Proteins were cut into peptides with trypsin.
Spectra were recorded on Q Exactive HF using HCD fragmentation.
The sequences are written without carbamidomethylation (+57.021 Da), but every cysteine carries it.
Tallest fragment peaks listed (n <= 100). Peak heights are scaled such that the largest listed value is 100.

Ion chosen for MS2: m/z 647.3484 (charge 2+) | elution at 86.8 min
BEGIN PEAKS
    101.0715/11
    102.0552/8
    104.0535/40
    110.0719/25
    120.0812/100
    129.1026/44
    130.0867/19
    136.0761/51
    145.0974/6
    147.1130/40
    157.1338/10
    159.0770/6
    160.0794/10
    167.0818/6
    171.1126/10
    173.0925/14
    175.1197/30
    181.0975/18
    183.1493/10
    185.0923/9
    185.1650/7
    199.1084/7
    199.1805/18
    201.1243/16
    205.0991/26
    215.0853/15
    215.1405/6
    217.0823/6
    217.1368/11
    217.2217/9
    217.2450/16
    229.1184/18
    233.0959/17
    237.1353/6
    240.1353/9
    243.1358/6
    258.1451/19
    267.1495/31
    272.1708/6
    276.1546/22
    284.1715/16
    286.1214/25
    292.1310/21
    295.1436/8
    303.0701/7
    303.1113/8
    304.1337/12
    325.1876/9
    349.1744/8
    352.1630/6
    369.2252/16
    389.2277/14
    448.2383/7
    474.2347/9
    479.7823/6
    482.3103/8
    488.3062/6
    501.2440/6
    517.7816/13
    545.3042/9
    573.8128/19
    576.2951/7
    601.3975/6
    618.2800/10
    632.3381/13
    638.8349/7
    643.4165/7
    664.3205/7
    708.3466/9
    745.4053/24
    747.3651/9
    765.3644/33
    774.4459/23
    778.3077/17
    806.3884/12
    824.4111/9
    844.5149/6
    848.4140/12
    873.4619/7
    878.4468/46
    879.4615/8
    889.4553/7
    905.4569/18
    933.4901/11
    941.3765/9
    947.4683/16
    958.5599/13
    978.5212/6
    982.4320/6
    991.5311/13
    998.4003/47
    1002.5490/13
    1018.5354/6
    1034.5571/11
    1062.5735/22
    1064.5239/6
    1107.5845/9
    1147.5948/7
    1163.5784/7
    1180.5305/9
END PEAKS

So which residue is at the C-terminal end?
Lysine (K)

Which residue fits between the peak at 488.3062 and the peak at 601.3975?
The gap amounts to 113.0913; the matching residue is leucine or isoleucine (L/I) at residue mass 113.0841.

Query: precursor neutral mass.
Neutral mass: 1292.682 Da; formula: (m/z − 1.00728) × 2.

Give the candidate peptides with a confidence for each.
FGMNDKIVIEK (0.99)

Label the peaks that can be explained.
147.1130  y1+ +K
276.1546  y2+ +E
488.3062  y4+ +VI
601.3975  y5+ +I
844.5149  y7+ +DK
958.5599  y8+ +N
479.7823  y8++
545.3042  y9++ +M
573.8128  y10++ +G
205.0991  b2+ +FG
806.3884  b7+
905.4569  b8+ +V
1018.5354  b9+ +I
1147.5948  b10+ +E
129.1026  y1-H2O+
130.0867  y1-NH3+
258.1451  y2-H2O+
638.8349  prec-NH3++
303.1113  int. GMN
102.0552  immonium E
104.0535  immonium M
120.0812  immonium F
Probably mixed in: MTAILTTDVSDK (2+), giving b2+ 233.0959, b3+ 304.1337, y3+ 349.1744, y4+ 448.2383, y6+ 664.3205, y7+ 765.3644, y8+ 878.4468, y9+ 991.5311, y10+ 1062.5735